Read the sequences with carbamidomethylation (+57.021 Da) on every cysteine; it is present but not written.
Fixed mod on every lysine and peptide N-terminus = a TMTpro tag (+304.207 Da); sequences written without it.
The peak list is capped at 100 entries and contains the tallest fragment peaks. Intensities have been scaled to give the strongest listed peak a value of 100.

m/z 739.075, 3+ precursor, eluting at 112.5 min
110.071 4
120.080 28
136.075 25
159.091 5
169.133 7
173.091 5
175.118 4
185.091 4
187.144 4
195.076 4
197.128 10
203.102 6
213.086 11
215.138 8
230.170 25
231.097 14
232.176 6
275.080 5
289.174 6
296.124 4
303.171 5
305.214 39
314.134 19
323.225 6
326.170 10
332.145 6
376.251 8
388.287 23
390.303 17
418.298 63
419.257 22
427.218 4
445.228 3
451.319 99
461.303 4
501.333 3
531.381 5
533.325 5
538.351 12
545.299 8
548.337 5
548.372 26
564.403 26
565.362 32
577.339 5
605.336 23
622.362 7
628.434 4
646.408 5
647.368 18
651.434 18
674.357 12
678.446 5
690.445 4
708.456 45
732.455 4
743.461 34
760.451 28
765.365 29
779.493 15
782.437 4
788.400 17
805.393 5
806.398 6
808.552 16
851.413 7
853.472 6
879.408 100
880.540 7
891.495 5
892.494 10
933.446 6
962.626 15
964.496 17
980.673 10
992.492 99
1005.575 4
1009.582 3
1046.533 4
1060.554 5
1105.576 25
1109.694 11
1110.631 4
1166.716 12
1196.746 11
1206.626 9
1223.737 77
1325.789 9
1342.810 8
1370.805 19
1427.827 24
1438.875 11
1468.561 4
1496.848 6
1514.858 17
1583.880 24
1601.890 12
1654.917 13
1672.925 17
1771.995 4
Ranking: {"NWCNLITETAGSLK": "confident, 99%"}
Modified residues: only the fixed ones; Theoretical neutral mass: 2214.1964 Da; Backbone bonds with an ion: 13 of 13; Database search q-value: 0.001; Protein match: Rho guanine nucleotide exchange factor 1 (Arhgef1, Q61210); Species: Mus musculus; Neutral mass: 2214.203 Da; Order not fixed by the main ion series: none
Explained peaks:
| m/z | ion |
|---|---|
| 451.32 | y1 +K |
| 564.40 | y2 +L |
| 651.43 | y3 +S |
| 708.46 | y4 +G |
| 779.49 | y5 +A |
| 880.54 | y6 +T |
| 1009.58 | y7 +E |
| 1110.63 | y8 +T |
| 419.26 | b1 +N |
| 605.34 | b2 +W |
| 765.37 | b3 +C |
| 879.41 | b4 +N |
| 992.49 | b5 +L |
| 1105.58 | b6 +I |
| 1206.63 | b7 +T |
| 690.45 | y4-H2O |
| 577.34 | a2 |
| 851.41 | a4 |
| 964.50 | a5 |
| 314.13 | internal-TET-H2O |
| 332.15 | internal-TET |
| 445.23 | internal-ITET |
| 159.09 | W immonium |
| 305.21 | cleaved tag |

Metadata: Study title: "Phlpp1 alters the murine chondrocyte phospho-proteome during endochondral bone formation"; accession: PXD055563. The biological source of the sample is Mus musculus. Conditions of this sample: material: chondrocytes; extract: total protein (unenriched); fraction: 03. Proteolysis was carried out with trypsin. Instrument of acquisition: Orbitrap Fusion Lumos.